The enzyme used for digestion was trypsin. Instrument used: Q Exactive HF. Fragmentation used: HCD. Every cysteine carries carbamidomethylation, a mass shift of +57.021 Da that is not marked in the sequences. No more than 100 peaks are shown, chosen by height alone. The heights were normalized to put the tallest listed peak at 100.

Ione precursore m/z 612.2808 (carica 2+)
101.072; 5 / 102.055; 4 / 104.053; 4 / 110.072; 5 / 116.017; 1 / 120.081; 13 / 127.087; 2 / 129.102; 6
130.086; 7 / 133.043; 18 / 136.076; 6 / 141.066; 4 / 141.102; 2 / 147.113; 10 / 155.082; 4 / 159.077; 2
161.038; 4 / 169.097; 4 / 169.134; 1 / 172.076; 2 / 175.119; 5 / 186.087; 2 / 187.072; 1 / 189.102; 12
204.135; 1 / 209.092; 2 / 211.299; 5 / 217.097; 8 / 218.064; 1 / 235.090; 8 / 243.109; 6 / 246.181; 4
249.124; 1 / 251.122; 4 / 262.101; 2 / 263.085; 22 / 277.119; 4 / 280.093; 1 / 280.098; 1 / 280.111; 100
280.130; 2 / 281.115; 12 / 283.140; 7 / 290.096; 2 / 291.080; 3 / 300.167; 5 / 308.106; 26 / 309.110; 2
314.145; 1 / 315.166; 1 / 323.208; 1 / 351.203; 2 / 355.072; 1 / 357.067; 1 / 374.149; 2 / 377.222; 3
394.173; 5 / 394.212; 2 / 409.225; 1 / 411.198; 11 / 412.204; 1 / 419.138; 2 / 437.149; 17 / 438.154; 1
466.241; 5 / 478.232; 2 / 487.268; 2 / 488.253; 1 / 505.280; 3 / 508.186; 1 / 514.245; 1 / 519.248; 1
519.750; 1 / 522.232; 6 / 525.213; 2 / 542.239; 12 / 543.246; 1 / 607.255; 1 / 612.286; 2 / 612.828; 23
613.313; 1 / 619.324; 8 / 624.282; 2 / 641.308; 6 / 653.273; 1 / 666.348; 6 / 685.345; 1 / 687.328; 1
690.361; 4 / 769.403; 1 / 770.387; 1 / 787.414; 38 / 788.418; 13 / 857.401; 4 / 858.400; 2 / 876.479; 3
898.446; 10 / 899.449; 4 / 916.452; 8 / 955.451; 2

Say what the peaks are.
y1 (147.113) | y2 (246.181) | y3 (377.222) | y4 (505.280) | y5 (619.324) | y6 (690.361) | y7 (787.414) | y7++ (394.212) | y8 (916.452) | b2 (308.106) | b3 (437.149) | y1-H2O (129.102) | y1-NH3 (130.086) | y4-H2O (487.268) | y4-NH3 (488.253) | y7-NH3 (770.387) | y8-H2O (898.446) | b2-H2O (290.096) | b3-H2O (419.138) | a1 (133.043) | a2 (280.111) | precursor++ (612.286) | int PA-CO (141.102) | int PA (169.097) | int AN (186.087) | int NQ (243.109) | int FE-CO (249.124) | int FE (277.119) | int PAN (283.140) | int ANQ (314.145) | int NQM (374.149) | int PANQ (411.198) | int PANQM (542.239) | int PANQMV (641.308) | imm. Q (101.072) | imm. E (102.055) | imm. M (104.053) | imm. F (120.081) | a2 iso1 (281.115) | b2 iso1 (309.110) | int PANQ iso1 (412.204) | b3 iso1 (438.154) | int PANQM iso1 (543.246) | y7 iso1 (788.418) | y8-H2O iso1 (899.449)

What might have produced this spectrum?
CFEPANQMVK - 99%

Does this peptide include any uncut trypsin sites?
Zero missed sites.

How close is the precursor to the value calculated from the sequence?
Error in ppm: -0.3 (calculated m/z 612.2810).

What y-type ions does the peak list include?
y1, y2, y3, y4, y5, y6, y7 and y8.